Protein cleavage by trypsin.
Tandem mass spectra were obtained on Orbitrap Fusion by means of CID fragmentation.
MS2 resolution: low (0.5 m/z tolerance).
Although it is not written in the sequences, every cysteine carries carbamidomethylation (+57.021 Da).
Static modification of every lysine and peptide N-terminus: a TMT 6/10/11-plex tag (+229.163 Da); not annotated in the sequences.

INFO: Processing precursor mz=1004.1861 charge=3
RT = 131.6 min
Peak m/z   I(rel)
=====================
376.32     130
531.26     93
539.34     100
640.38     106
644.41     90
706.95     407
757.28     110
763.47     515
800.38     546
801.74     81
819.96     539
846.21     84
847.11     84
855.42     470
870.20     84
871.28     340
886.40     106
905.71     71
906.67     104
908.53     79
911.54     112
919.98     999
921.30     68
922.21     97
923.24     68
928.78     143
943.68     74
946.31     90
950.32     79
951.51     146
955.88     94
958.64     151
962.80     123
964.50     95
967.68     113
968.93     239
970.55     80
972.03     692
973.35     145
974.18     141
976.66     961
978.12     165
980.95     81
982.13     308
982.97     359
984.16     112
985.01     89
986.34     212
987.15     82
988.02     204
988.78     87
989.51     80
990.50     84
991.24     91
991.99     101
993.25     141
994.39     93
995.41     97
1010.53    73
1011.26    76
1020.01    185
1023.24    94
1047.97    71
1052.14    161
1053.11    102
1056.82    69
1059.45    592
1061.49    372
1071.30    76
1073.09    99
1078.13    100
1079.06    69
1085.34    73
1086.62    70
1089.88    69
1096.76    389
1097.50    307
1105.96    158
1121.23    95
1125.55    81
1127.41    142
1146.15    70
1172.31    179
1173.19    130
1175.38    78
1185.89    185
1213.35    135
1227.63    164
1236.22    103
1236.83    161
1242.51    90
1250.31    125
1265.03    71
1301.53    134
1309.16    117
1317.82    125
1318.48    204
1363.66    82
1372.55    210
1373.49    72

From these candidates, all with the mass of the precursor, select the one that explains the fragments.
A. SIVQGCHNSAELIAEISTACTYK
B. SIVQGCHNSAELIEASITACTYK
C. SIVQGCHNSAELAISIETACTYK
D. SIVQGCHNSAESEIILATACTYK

(A)

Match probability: 0.99
Annotation: y1 at 376.32, y2 at 539.34, y3 at 640.38, b11(2+) at 706.95, b12(2+) at 763.47, y4 at 800.38, b13(2+) at 819.96, b14(2+) at 855.42, y5 at 871.28, b15(2+) at 919.98, y15(2+) at 943.68, b16(2+) at 976.66, b17(2+) at 1020.01, y7 at 1059.45, b18-H2O(2+) at 1061.49, b19(2+) at 1105.96, b8 at 1125.55, y8 at 1172.31, y8 isotope at 1173.19, b20(2+) at 1185.89, b21(2+) at 1236.83, y9 at 1301.53, y10 at 1372.55, y10 isotope at 1373.49